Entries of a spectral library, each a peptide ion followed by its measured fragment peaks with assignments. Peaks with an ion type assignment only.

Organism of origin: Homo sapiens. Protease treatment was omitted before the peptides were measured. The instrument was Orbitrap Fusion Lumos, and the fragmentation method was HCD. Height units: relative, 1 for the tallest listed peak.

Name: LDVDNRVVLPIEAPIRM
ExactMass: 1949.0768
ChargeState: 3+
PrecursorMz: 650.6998
productMz: [183.149, 185.165, 201.124, 211.144, 213.160, 229.118, 243.134, 258.652, 340.186, 357.183, 406.717, 411.223, 456.252, 463.760, 485.248, 499.270, 512.796, 516.297, 520.304, 561.320, 587.333, 698.363, 699.350, 713.360, 716.377, 754.443, 811.953, 829.460, 861.490, 861.992, 883.498, 911.495, 919.005, 926.512, 996.584, 1024.578, 1039.597]
intensity: [0.375, 0.020, 0.078, 0.239, 0.019, 0.107, 0.035, 0.057, 0.119, 0.074, 0.112, 0.039, 0.090, 0.351, 0.031, 0.032, 0.033, 0.378, 0.029, 0.071, 0.455, 0.067, 0.045, 0.119, 0.907, 0.073, 0.106, 0.293, 0.132, 0.183, 0.124, 0.675, 0.173, 1.000, 0.200, 0.960, 0.142]
ion: ["int LP-CO", "int VL-CO", "a2", "int LP", "int VL", "b2", "int IE", "y4++", "int PIE", "b6++", "b7++", "int PIEA", "b8++", "y8++", "int VDNR", "y4-NH3", "b9++", "y4", "y9++", "b10++", "y5", "y6-H2O", "y6-NH3", "b6", "y6", "y13++", "y14++", "y7", "y15++", "y15++ isotope", "a8", "b8", "y16++", "y8", "a9", "b9", "y9"]
Certainty: 99%

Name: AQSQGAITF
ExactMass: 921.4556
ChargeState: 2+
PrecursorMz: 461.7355
productMz: [120.081, 166.086, 183.076, 200.103, 242.150, 249.123, 257.125, 267.134, 273.120, 287.135, 326.146, 343.198, 344.157, 362.207, 397.183, 398.167, 415.195, 444.223, 455.189, 472.215, 525.242, 526.227, 543.253, 638.324]
intensity: [0.737, 1.000, 0.124, 0.289, 0.064, 0.110, 0.071, 0.647, 0.064, 0.046, 0.078, 0.069, 0.163, 0.041, 0.045, 0.060, 0.045, 0.382, 0.096, 0.069, 0.092, 0.084, 0.145, 0.041]
ion: ["imm F", "y1", "b2-NH3", "b2", "int GAI", "y2-H2O", "int QGA", "y2", "int SQG", "b3", "int QSQ-H2O", "int GAIT", "int QSQ", "y3-H2O", "b4-H2O", "b4-NH3", "b4", "a5", "b5-NH3", "b5", "b6-H2O", "b6-NH3", "b6", "b7-H2O"]
Certainty: 99%

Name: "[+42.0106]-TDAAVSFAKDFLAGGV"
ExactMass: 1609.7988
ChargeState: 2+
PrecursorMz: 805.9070
productMz: [118.086, 120.081, 175.107, 186.087, 214.118, 241.082, 242.148, 302.134, 303.167, 330.129, 376.186, 401.165, 500.236, 569.259, 716.322, 877.478, 1048.496, 1111.575, 1195.562, 1196.566, 1210.648]
intensity: [0.086, 0.172, 0.184, 0.090, 0.076, 0.202, 0.078, 0.131, 0.154, 1.000, 0.108, 0.839, 0.233, 0.092, 0.148, 0.091, 0.306, 0.286, 0.249, 0.275, 0.163]
ion: ["y1", "imm F", "y2", "int AGG", "y3-H2O", "b2-H2O", "int AAV", "a3", "y4", "b3", "int DFL", "b4", "b5", "b6-H2O", "b7-H2O", "y9", "b10", "y11", "b11", "b11 isotope", "y12"]
Certainty: 99%

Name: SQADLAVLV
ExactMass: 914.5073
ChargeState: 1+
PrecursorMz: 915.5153
productMz: [213.160, 216.098, 284.198, 287.135, 300.154, 315.131, 371.191, 384.152, 385.134, 399.223, 402.161, 428.213, 487.251, 497.236, 515.246, 558.288, 568.271, 586.282, 667.342, 685.352]
intensity: [0.139, 1.000, 0.193, 0.423, 0.846, 0.249, 0.761, 0.580, 0.324, 0.283, 0.800, 0.216, 0.258, 0.482, 0.460, 0.198, 0.900, 0.945, 0.348, 0.468]
ion: ["y2-H2O", "b2", "int LAV", "b3", "int ADL", "int QAD", "int ADLA", "b4-H2O", "b4-NH3", "int DLAV", "b4", "int QADL", "a5", "b5-H2O", "b5", "a6", "b6-H2O", "b6", "b7-H2O", "b7"]
Certainty: 99%